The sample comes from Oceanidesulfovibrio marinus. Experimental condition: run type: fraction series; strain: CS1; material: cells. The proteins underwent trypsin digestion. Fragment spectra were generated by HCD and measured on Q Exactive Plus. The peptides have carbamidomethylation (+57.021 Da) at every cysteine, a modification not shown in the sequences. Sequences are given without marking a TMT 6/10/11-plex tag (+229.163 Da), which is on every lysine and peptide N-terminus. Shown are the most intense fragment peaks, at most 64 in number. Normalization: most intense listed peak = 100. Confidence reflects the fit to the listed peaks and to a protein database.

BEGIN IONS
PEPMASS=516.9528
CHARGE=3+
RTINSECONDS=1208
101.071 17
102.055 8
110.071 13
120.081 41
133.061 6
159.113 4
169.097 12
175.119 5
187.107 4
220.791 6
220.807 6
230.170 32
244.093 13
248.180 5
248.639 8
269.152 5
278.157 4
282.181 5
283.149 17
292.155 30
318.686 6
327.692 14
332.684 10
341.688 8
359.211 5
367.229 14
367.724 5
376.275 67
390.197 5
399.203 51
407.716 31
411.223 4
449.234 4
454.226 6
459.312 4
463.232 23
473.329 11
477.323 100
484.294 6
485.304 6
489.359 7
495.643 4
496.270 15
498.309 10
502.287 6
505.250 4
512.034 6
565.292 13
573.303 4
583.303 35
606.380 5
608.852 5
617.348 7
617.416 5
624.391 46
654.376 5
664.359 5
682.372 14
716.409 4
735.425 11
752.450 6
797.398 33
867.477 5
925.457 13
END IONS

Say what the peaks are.
101.071 → imm. Q
102.055 → imm. E
110.071 → imm. H
120.081 → imm. F
159.113 → int SV-CO
169.097 → int SV-H2O
187.107 → int SV
230.170 → intact tag
244.093 → int DQ
248.639 → b2++
283.149 → b3-H2O++
292.155 → b3++
332.684 → b4-H2O++
341.688 → b4++
367.229 → b1
367.724 → y4-H2O++
376.275 → y1
390.197 → b5-H2O++
399.203 → b5++
454.226 → b6-H2O++
459.312 → y2-H2O
463.232 → b6++
477.323 → y2
496.270 → b2
565.292 → b3-H2O
583.303 → b3
606.380 → y3-H2O
624.391 → y3
654.376 → a4
664.359 → b4-H2O
682.372 → b4
735.425 → y4-NH3
752.450 → y4
797.398 → b5
867.477 → y5
925.457 → b6

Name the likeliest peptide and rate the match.
HESVDQFTK [very strong]

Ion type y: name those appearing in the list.
y1, y2, y3, y4 and y5.

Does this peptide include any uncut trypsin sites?
Zero.

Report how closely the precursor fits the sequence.
+1.0 ppm, based on a calculated m/z of 516.9523.

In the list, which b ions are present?
b1, b2, b3, b4, b5 and b6.